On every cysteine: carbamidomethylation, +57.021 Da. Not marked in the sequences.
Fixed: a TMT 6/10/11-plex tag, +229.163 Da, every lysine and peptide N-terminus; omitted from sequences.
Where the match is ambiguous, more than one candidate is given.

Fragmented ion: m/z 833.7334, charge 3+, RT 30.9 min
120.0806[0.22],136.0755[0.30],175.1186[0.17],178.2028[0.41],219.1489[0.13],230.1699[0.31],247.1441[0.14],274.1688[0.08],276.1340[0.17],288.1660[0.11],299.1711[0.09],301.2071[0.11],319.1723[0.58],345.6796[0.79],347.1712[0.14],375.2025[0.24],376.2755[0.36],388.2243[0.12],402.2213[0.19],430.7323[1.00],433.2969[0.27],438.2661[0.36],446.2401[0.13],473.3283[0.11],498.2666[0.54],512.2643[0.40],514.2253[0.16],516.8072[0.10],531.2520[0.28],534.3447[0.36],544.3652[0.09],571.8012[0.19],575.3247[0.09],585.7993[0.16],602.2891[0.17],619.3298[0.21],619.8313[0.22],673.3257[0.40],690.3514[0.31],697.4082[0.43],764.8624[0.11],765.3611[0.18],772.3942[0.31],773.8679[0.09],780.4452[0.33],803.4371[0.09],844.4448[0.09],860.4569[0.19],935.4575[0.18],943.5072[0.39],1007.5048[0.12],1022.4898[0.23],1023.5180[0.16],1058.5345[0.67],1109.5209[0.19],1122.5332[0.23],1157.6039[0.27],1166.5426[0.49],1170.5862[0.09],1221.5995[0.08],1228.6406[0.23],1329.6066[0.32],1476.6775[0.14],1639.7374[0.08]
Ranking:
  AHHDLGYFYGSSYVAAPDGSR - confident
Mods: only the fixed ones
Chemical formula: C110[13C]4H160N29[15N]O34
Error: -1.4 ppm
Intensity explained: 54%
Backbone bonds with an ion: 18 of 20
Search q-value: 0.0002
From protein: Beta-ureidopropionase (Upb1, Q8VC97)
Position in protein: 306-326
Order not fixed by the main ion series: P17-D18, G19-S20
Peak identities:
| m/z | ion |
|---|---|
| 175.12 | y1 |
| 319.17 | y3 |
| 531.25 | y5 |
| 602.29 | y6 |
| 673.33 | y7 |
| 772.39 | y8 |
| 935.46 | y9 |
| 1022.49 | y10 |
| 1109.52 | y11 |
| 1166.54 | y12 |
| 1329.61 | y13 |
| 1476.68 | y14 |
| 1639.74 | y15 |
| 301.21 | b1 |
| 438.27 | b2 |
| 575.32 | b3 |
| 288.17 | b3(2+) |
| 690.35 | b4 |
| 345.68 | b4(2+) |
| 803.44 | b5 |
| 402.22 | b5(2+) |
| 860.46 | b6 |
| 430.73 | b6(2+) |
| 1023.52 | b7 |
| 512.26 | b7(2+) |
| 1170.59 | b8 |
| 585.80 | b8(2+) |
| 514.23 | y5-17 |
| 773.87 | b12-18(2+) |
| 120.08 | imm(F) |
| 136.08 | imm(Y) |
| 230.17 | tag ion |

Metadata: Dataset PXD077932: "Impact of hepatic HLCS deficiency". The sample originates from Mus musculus. For digestion, trypsin was used. Fragmentation: HCD; instrument: Orbitrap Fusion Lumos.